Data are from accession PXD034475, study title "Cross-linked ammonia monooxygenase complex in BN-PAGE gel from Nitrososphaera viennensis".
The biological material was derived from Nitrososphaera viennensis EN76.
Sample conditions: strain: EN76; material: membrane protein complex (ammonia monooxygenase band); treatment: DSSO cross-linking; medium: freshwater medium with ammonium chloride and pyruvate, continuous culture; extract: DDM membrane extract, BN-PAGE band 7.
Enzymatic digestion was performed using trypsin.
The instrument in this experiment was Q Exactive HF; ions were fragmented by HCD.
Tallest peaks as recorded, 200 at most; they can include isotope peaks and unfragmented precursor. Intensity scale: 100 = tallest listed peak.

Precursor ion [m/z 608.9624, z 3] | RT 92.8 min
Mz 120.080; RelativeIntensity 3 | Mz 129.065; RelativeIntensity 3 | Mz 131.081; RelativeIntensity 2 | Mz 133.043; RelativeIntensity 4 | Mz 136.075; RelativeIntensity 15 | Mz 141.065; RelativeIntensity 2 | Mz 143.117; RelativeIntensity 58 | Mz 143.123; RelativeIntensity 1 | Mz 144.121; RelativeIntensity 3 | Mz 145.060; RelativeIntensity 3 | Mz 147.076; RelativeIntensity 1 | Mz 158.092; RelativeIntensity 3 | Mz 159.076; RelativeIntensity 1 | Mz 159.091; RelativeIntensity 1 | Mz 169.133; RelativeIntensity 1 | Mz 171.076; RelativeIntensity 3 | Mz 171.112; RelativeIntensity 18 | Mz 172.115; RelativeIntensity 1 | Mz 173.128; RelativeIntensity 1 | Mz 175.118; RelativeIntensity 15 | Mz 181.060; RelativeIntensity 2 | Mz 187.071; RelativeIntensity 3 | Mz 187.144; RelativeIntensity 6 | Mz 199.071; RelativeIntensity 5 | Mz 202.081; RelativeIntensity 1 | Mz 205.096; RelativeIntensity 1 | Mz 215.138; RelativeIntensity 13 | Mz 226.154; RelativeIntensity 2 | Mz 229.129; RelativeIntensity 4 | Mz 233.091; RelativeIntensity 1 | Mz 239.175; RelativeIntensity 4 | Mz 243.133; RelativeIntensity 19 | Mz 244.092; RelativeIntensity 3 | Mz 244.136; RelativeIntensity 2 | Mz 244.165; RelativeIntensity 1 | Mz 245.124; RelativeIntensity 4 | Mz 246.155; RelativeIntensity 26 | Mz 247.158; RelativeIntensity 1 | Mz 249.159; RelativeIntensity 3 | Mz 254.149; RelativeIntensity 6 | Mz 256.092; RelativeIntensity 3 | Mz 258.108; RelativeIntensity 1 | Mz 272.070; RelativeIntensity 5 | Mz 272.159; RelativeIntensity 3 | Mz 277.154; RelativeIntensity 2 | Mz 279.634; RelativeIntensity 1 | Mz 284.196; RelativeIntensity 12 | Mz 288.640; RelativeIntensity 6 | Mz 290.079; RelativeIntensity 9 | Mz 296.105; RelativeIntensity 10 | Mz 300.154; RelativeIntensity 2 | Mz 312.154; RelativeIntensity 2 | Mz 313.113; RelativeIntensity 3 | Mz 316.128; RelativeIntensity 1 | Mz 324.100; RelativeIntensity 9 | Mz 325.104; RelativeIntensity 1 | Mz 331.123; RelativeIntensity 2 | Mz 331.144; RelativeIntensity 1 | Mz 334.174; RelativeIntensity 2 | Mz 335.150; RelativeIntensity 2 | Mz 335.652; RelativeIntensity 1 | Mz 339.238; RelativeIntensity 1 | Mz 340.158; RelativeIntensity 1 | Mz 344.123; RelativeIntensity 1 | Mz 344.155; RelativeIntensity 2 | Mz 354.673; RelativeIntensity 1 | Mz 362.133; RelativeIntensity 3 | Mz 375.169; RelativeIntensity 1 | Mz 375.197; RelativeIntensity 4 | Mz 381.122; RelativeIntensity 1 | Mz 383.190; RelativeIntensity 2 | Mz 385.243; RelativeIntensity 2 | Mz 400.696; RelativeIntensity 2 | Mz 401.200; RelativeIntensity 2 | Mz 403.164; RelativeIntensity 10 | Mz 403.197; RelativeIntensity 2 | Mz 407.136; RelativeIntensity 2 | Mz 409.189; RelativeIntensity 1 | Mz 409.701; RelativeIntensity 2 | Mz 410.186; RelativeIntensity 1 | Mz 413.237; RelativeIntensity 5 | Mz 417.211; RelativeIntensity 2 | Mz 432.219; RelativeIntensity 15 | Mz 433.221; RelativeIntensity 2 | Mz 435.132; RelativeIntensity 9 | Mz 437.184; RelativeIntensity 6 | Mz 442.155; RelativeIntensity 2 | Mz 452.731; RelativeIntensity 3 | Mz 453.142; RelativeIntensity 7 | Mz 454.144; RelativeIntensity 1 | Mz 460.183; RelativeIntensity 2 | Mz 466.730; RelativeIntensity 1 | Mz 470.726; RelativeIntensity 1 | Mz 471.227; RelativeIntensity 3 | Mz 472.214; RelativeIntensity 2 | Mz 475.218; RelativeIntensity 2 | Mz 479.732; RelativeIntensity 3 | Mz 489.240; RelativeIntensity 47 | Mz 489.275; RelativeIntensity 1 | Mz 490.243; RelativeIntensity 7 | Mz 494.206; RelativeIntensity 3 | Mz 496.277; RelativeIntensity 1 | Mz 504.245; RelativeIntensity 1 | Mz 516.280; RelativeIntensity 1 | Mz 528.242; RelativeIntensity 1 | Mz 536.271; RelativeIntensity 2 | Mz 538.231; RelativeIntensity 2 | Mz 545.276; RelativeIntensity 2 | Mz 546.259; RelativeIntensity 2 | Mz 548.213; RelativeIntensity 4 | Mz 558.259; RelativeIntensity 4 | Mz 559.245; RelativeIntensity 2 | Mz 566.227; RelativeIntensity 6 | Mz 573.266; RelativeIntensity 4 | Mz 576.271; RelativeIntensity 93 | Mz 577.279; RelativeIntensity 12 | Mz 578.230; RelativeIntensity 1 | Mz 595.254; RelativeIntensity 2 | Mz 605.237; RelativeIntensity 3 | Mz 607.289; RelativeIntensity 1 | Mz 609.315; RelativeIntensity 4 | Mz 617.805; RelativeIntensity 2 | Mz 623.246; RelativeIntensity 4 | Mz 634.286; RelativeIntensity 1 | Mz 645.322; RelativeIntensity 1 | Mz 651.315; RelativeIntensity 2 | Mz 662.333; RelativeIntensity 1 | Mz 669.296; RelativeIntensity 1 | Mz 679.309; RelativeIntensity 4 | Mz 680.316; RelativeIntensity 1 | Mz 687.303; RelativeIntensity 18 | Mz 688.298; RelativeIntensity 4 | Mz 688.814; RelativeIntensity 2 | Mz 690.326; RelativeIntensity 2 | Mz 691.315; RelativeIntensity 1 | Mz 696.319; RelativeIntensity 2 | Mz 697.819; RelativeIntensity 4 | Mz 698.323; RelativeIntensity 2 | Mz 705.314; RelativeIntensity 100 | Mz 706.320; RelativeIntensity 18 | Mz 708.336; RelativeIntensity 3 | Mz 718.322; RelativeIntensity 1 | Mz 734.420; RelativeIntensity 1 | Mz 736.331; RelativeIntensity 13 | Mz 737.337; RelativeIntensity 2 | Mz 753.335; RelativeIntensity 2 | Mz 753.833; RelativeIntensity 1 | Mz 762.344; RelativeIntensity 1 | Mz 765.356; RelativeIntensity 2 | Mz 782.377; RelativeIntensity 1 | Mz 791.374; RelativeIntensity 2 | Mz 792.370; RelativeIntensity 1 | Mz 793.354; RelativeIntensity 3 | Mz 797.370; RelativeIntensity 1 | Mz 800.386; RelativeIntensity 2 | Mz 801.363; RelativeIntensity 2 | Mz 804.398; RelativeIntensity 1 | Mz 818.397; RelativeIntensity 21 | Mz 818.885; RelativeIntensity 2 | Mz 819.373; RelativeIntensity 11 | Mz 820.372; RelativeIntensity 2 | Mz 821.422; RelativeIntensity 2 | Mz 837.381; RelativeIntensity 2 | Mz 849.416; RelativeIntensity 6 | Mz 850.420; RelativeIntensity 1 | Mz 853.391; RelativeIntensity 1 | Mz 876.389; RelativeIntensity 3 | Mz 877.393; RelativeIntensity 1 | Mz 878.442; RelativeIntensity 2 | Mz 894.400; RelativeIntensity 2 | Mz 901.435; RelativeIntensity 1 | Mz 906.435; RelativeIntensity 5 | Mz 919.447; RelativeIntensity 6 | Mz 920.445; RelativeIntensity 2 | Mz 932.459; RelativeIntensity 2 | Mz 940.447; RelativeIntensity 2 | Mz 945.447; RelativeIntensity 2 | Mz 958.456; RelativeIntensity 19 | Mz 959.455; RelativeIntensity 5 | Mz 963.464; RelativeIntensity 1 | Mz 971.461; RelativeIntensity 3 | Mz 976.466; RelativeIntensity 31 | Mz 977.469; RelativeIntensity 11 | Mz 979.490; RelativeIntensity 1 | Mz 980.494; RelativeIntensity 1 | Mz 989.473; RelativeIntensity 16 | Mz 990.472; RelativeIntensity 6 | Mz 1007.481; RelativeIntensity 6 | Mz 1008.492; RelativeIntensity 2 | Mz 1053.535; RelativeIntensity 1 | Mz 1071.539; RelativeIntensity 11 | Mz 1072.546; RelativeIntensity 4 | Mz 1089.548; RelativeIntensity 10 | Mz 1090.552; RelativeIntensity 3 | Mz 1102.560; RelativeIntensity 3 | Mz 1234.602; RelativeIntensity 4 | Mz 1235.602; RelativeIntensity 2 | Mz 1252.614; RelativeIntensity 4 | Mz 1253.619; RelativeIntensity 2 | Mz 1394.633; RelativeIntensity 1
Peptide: GIIEC(cam)YLGTIESGGEAR
Certainty: 99%
Close rivals: none
Modified residues: carbamidomethylation on C5
Chemical formula: C77H125N21O28S
Theoretical neutral mass: 1823.8724 Da
Precursor mass error: -3.8 ppm
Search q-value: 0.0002
Species: Nitrososphaera viennensis
Observed mass: 1823.865 Da
Fragment assignments: int GT-CO = 131.081; imm(C(cam)) = 133.043; imm(Y) = 136.075; int GT-H2O = 141.065; a2 = 143.117; a2 M+1 = 144.121; int SG = 145.060; y1-NH3 = 158.092; int GT = 159.076; b2 = 171.112; b2 M+1 = 172.115; y1 = 175.118; int GE = 187.071; int TI-CO = 187.144; int SGG = 202.081; int TI = 215.138; y2-NH3 = 229.129; int IE = 243.133; int GGE = 244.092; int IE M+1 = 244.136; y5++ = 245.124; y2 = 246.155; y2 M+1 = 247.158; int YL-CO = 249.159; int LGT-H2O = 254.149; int GEA = 258.108; int EC(cam)-H2O = 272.070; int LGT = 272.159; int YL = 277.154; y6-H2O++ = 279.634; b3 = 284.196; y6++ = 288.640; int EC(cam) = 290.079; int C(cam)Y-CO = 296.105; int C(cam)Y = 324.100; int C(cam)Y M+1 = 325.104; int ESGG = 331.123; int YLG = 334.174; y7-H2O++ = 344.155; y3 = 375.197; a4 = 385.243; y8-H2O++ = 400.696; int GTIE = 401.200; int IEC(cam) = 403.164; y8++ = 409.701; b4 = 413.237; y4 = 432.219; y4 M+1 = 433.221; int EC(cam)Y-H2O = 435.132; int C(cam)YL = 437.184; int EC(cam)Y = 453.142; int EC(cam)Y M+1 = 454.144; y5-H2O = 471.227; y5-NH3 = 472.214; y10-H2O++ = 479.732; y5 = 489.240; y5 M+1 = 490.243; int C(cam)YLG = 494.206; y11-H2O++ = 536.271; y11++ = 545.276; y6-H2O = 558.259; y6-NH3 = 559.245; int IEC(cam)Y = 566.227; b5 = 573.266; y6 = 576.271; y6 M+1 = 577.279; y12-H2O++ = 617.805; y7-H2O = 687.303; y13-H2O++ = 697.819; y13-H2O++ M+1 = 698.323; y7 = 705.314; y7 M+1 = 706.320; a6 = 708.336; b6-H2O = 718.322; b6 = 736.331; b6 M+1 = 737.337; y14-H2O++ = 762.344; y8-H2O = 800.386; y8 = 818.397; y15-H2O++ = 818.885; y15-NH3++ = 819.373; a7 = 821.422; b7 = 849.416; b7 M+1 = 850.420; a8 = 878.442; y9-H2O = 901.435; b8 = 906.435; y9 = 919.447; y9 M+1 = 920.445; y10-H2O = 958.456; y10-H2O M+1 = 959.455; y10 = 976.466; y10 M+1 = 977.469; a9 = 979.490; a9 M+1 = 980.494; b9-H2O = 989.473; b9-H2O M+1 = 990.472; b9 = 1007.481; b9 M+1 = 1008.492; y11-H2O = 1071.539; y11-H2O M+1 = 1072.546; y11 = 1089.548; y11 M+1 = 1090.552; b10-H2O = 1102.560; y12-H2O = 1234.602; y12-H2O M+1 = 1235.602; y12 = 1252.614; y12 M+1 = 1253.619; y13-H2O = 1394.633